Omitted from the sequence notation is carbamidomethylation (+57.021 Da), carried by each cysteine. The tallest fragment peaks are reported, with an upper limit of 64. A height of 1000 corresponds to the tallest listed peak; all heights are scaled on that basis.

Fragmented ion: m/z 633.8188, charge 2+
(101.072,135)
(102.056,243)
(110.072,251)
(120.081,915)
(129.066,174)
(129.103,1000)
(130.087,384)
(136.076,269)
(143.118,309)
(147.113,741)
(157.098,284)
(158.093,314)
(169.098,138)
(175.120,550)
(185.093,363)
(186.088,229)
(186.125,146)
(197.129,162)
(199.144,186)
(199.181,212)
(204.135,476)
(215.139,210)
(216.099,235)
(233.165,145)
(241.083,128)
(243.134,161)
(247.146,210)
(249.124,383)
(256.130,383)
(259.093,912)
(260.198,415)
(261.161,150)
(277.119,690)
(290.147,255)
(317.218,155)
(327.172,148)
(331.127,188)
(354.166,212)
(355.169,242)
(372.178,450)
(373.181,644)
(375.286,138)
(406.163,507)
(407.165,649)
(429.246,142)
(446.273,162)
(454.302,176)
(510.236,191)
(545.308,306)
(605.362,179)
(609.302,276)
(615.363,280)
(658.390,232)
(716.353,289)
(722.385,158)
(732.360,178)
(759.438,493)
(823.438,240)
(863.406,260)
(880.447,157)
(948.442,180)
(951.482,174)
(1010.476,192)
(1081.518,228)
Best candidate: AGSDLTIVTM(ox)SR
How sure: 0.90
Modified residues: oxidation on M10
Molecular formula: C51H91N15O20S
Protein: Pyruvate dehydrogenase E1 component subunit beta (ace-3, Q1K937)
Fragment annotation: y1 +R 175.12 | y4 +TM(ox)S 510.24 | y5 +V 609.30 | y6 +I 722.39 | y7 +T 823.44 | b2 +AG 129.07 | b3 +S 216.10 | b4 +D 331.13 | y1-17 158.09 | y5-64 545.31 | y6-64 658.39 | y7-64 759.44 | a2 101.07

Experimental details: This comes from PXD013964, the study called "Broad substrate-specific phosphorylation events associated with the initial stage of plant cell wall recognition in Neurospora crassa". The sample was taken from Neurospora crassa. Conditions of this sample: strain: FGSC 2489; genotype: wild type; medium: Vogel's salts, pre-grown on 2% sucrose; treatment: D-xylose; dose: 2 mM; time: 2 minute. For digestion, trypsin was used. Tandem mass spectra were obtained on Q Exactive.